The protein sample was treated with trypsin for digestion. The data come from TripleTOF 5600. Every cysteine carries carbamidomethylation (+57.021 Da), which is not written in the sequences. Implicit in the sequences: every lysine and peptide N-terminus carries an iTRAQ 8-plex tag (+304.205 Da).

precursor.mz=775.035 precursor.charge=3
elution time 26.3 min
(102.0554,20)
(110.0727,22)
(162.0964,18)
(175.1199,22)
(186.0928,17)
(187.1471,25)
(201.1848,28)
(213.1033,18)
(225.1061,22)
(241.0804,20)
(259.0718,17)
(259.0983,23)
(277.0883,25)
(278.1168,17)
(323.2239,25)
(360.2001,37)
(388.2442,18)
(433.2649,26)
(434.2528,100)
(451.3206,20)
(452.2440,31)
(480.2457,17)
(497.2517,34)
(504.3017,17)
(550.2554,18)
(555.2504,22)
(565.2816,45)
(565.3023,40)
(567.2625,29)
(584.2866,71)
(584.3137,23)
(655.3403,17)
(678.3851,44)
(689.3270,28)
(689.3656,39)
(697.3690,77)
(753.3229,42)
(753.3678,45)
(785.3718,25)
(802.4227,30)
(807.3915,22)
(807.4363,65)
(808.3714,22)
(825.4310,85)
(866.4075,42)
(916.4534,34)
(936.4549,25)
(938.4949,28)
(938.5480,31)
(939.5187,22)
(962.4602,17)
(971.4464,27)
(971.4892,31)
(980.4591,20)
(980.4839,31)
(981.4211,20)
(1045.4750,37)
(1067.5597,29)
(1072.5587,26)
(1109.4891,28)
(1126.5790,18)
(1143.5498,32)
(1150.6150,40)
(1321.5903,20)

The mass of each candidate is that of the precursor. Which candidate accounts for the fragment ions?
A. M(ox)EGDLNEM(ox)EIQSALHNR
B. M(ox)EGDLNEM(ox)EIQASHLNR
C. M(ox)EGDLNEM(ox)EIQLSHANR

Choice C, M(ox)EGDLNEM(ox)EIQLSHANR. Ion matches (b and y): 8 for A, 8 for B and 11 for C.

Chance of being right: 99%
Fragment assignments:
mz,ion
825.43,y7
697.37,y6
584.29,y5
807.44,y7-H2O
866.41,b5
753.32,b4
360.20,y3
497.25,y4
452.24,b1
802.42,b5-CH4SO
567.26,y5-NH3
1067.56,y9
938.49,y8
1109.49,b7
110.07,imm(H)
175.12,y1
102.06,imm(E)
980.46,b6
962.46,b6-H2O